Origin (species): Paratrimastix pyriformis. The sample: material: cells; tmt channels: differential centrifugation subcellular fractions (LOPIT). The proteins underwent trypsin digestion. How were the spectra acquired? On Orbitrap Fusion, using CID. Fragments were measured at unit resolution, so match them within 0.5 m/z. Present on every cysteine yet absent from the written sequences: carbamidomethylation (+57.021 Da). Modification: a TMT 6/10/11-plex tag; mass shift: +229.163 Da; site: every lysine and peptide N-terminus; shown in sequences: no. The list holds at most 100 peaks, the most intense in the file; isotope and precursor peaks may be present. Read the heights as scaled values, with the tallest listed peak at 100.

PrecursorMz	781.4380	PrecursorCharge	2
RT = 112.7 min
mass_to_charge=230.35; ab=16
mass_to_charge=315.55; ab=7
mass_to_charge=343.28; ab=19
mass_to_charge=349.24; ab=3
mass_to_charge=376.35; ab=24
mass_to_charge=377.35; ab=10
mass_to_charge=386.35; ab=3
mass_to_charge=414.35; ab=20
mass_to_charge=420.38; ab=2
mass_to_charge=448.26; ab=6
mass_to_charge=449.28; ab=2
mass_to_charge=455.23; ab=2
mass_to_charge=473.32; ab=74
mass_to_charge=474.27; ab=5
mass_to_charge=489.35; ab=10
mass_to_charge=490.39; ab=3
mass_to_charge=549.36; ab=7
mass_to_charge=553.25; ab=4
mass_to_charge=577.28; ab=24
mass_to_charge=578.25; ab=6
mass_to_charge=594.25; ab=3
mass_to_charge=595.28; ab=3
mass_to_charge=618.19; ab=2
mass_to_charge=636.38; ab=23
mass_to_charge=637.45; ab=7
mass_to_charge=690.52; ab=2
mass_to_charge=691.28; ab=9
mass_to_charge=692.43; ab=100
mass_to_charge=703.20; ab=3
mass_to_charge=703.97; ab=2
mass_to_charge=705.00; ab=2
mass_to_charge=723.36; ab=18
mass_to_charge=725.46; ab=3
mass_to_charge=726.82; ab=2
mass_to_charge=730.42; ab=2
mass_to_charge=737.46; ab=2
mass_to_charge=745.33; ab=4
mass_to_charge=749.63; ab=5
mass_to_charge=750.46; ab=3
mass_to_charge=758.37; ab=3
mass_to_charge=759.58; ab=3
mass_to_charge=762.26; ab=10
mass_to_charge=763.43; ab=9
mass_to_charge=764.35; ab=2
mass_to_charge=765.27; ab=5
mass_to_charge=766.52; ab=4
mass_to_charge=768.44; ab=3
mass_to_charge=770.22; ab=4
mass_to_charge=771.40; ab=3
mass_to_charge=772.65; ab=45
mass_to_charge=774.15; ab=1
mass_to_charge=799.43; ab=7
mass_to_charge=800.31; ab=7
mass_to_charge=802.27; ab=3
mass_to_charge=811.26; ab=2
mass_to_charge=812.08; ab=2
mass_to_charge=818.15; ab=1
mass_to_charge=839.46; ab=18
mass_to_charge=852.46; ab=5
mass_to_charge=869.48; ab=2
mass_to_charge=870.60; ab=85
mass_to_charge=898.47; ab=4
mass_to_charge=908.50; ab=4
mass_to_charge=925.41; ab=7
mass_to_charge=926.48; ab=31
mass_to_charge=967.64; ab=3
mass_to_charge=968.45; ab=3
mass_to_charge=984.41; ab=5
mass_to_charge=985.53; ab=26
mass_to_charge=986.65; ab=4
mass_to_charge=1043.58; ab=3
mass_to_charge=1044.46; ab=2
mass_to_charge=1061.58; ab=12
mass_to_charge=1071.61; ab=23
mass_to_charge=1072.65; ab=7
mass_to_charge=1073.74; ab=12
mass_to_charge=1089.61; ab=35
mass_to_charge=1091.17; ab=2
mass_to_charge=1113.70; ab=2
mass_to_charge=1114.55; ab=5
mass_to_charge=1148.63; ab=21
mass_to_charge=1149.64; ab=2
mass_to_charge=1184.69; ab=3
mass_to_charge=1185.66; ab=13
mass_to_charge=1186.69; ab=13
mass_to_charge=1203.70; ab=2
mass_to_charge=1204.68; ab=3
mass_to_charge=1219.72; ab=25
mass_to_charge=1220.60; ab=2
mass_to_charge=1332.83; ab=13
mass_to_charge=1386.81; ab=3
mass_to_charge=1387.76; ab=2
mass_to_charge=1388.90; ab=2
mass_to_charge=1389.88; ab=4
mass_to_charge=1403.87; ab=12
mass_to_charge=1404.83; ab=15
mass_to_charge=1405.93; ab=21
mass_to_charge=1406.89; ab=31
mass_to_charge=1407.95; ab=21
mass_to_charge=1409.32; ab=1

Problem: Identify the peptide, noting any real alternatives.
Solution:
- LAYDFSYPK: 0.99

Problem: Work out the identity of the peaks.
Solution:
  376.35 y1
  473.32 y2
  636.38 y3
  723.36 y4
  870.60 y5
  985.53 y6
  1148.63 y7
  1219.72 y8
  343.28 b1
  414.35 b2
  577.28 b3
  692.43 b4
  839.46 b5
  926.48 b6
  1089.61 b7
  1186.69 b8
  852.46 y5-H2O
  967.64 y6-H2O
  908.50 b6-H2O
  1071.61 b7-H2O
  386.35 a2
  549.36 a3
  1061.58 a7
  772.65 prec-H2O^2+
  474.27 y2 isotope
  578.25 b3 isotope
  637.45 y3 isotope
  986.65 y6 isotope
  1072.65 b7-H2O isotope
  1149.64 y7 isotope
  1220.60 y8 isotope

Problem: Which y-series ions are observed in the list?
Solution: y1, y2, y3, y4, y5, y6, y7 and y8.

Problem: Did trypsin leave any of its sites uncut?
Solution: Zero.

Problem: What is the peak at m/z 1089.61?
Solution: That's b7 at m/z 1089.61, in other words the first 7 residues (LAYDFSY), charge 1+.